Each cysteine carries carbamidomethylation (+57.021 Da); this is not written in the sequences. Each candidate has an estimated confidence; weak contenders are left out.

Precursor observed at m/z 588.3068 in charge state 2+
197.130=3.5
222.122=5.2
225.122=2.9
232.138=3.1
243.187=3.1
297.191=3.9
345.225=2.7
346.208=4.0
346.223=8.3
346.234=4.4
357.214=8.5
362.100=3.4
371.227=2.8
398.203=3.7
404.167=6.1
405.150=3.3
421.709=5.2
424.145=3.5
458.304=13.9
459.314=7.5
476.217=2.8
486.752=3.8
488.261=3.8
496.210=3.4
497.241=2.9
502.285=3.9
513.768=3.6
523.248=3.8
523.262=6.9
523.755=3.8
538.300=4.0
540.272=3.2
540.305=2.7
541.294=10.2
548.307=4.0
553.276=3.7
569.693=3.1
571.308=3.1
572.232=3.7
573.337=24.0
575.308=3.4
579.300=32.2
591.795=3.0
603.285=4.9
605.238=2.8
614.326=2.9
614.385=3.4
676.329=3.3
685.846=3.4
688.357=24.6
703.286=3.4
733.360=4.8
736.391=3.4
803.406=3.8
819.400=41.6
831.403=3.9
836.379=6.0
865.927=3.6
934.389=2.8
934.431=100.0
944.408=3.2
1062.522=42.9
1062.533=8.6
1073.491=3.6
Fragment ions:
| m/z | ion |
|---|---|
| 232.138 | y2 |
| 345.225 | y3 |
| 357.214 | b3 |
| 362.100 | internal DMD |
| 458.304 | y4 |
| 488.261 | b4 |
| 523.248 | y9-NH3^2+ |
| 573.337 | y5 |
| 579.300 | prec-H2O^2+ |
| 603.285 | b5 |
| 688.357 | y6 |
| 819.400 | y7 |
| 831.403 | b7 |
| 934.431 | y8 |
| 1062.522 | y9 |
Candidate: LKDMDDLIGR
P(correct): 99%
Chemical formula: C49H86N14O17S; Calculated monoisotopic mass: 1174.6016 Da; Backbone bonds with an ion: 8 of 9; Protein: HipA-related phosphatidylinositol 3/4-kinase (CCNA_02821, A0A0H3CA27); Position in protein: 404-413; Neutral mass: 1174.599 Da

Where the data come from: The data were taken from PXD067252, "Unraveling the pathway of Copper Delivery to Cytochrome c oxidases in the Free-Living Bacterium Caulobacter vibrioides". The sample under study is from Caulobacter vibrioides NA1000. Recorded for this sample: strain: NA1000; material: whole cells. Cleavage enzyme: trypsin. Data acquired on timsTOF Pro.